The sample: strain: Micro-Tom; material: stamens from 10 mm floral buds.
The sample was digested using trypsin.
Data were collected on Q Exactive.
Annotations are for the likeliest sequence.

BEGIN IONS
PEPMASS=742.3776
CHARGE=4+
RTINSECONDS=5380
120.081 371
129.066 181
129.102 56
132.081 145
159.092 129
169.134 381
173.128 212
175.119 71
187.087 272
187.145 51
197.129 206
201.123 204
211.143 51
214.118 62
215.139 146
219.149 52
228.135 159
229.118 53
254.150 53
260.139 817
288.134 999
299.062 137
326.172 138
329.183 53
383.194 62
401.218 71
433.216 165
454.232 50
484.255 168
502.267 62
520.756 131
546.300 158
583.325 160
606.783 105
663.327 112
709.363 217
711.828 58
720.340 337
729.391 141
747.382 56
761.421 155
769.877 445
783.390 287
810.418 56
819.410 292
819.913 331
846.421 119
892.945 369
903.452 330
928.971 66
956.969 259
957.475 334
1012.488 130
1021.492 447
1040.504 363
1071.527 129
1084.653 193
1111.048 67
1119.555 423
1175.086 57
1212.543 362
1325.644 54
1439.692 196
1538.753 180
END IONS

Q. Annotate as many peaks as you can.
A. 175.119 (y1 +R); 433.216 (y4 +SNG); 546.300 (y5 +L); 709.363 (y6 +Y); 846.421 (y7 +H); 903.452 (y8 +G); 1040.504 (y9 +H); 520.756 (y9++); 1212.543 (y11 +GD); 606.783 (y11++); 1325.644 (y12 +L); 663.327 (y12++); 1439.692 (y13 +N); 720.340 (y13++); 1538.753 (y14 +V); 769.877 (y14++); 819.410 (y15++ +V); 892.945 (y16++ +F); 956.969 (y18++ +GA); 1021.492 (y19++ +E); 1119.555 (y21++ +PV); 288.134 (b2 +TW); 401.218 (b3 +I); 502.267 (b4 +T); 729.391 (b6 +VQ); 711.828 (y13-NH3++); 1012.488 (y19-H2O++); 1111.048 (y21-NH3++); 1175.086 (y22-NH3++); 484.255 (b4-H2O); 583.325 (b5-H2O); 260.139 (a2); 129.066 (internal-GA); 169.134 (internal-PV-CO); 173.128 (internal-TV-CO); 187.145 (internal-IT-CO); 197.129 (internal-PV); 201.123 (internal-TV); 214.118 (internal-VN); 215.139 (internal-IT); 228.135 (internal-VQ); 229.118 (internal-VE); 326.172 (internal-PVE); 329.183 (internal-TVQ); 383.194 (internal-PVEG); 454.232 (internal-QPVE); 120.081 (Imm-F); 159.092 (Imm-W); 819.913 (y15++ iso1); 957.475 (y18++ iso1)

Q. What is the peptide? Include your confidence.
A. TWITVQPVEGAFVVNLGDHGHYLSNGR
Match probability: 0.99
Runners-up: n/a

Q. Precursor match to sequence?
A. theoretical_mz=742.3781; error=-0.7 ppm.